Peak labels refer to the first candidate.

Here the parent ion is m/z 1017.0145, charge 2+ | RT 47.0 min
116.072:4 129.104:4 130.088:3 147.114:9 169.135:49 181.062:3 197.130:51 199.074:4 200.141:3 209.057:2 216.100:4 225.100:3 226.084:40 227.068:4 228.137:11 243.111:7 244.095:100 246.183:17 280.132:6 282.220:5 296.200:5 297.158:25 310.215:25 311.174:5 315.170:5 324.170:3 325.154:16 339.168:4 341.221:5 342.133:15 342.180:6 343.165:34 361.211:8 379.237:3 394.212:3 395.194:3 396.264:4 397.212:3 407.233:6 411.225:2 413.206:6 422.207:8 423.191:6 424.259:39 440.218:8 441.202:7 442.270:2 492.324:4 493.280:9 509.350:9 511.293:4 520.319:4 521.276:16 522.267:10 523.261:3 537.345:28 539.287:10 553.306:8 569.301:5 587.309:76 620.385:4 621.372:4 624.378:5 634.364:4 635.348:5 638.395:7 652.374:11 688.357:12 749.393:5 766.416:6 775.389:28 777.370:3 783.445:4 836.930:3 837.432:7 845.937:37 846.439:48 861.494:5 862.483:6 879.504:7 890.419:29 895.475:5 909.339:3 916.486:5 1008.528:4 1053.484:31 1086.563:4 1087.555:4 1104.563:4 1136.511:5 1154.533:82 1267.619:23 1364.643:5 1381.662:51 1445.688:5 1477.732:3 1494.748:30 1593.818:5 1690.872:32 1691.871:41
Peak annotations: 129.104 (y1-H2O) | 130.088 (y1-NH3) | 147.114 (y1) | 169.135 (internal-VP-CO) | 197.130 (internal-VP) | 200.141 (internal-IN-CO) | 216.100 (a2) | 226.084 (b2-H2O) | 227.068 (b2-NH3) | 228.137 (internal-IN) | 244.095 (b2) | 246.183 (y2) | 296.200 (internal-VPV) | 310.215 (internal-PVI) | 315.170 (a3) | 325.154 (b3-H2O) | 341.221 (internal-INI) | 342.133 (internal-PED) | 343.165 (b3) | 361.211 (y3) | 411.225 (internal-N[+0.9840]VPV) | 422.207 (b4-H2O) | 423.191 (b4-NH3) | 424.259 (internal-PVIN) | 440.218 (b4) | 441.202 (internal-PEDV) | 442.270 (internal-INIT) | 511.293 (a5) | 521.276 (b5-H2O) | 537.345 (internal-PVINI) | 539.287 (b5) | 569.301 (y5-H2O) | 587.309 (y5) | 624.378 (a6) | 634.364 (b6-H2O) | 635.348 (b6-NH3) | 638.395 (internal-PVINIT) | 652.374 (b6) | 688.357 (y6) | 749.393 (b7-NH3) | 766.416 (b7) | 775.389 (y7) | 836.930 (y15-H2O²⁺) | 837.432 (y15-NH3²⁺) | 845.937 (y15²⁺) | 846.439 (y15²⁺ isotope) | 861.494 (b8-H2O) | 862.483 (b8-NH3) | 879.504 (b8) | 890.419 (y8) | 895.475 (y16²⁺) | 1053.484 (y9) | 1154.533 (y10) | 1267.619 (y11) | 1364.643 (y12-NH3) | 1381.662 (y12) | 1477.732 (y13-NH3) | 1494.748 (y13) | 1593.818 (y14) | 1690.872 (y15) | 1691.871 (y15 isotope)
Peptide matches:
1. QN[+0.9840]VPVINITYDSTPEDVK (prob. 85%)
2. Q[+0.9840]NVPVINITYDSTPEDVK (prob. 10%)
Modified residues: deamidation on N2; Chemical formula: C89H141N21O33; Theoretical neutral mass: 2032.0001 Da; Precursor error: +7.1 ppm; Protein's organism: Homo sapiens; Measured neutral mass: 2032.014 Da; Order not fixed by the main ion series: Q1-N2, P14-E15

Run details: Sample species: Homo sapiens. The enzyme used for digestion was trypsin. The spectra were recorded with HCD fragmentation.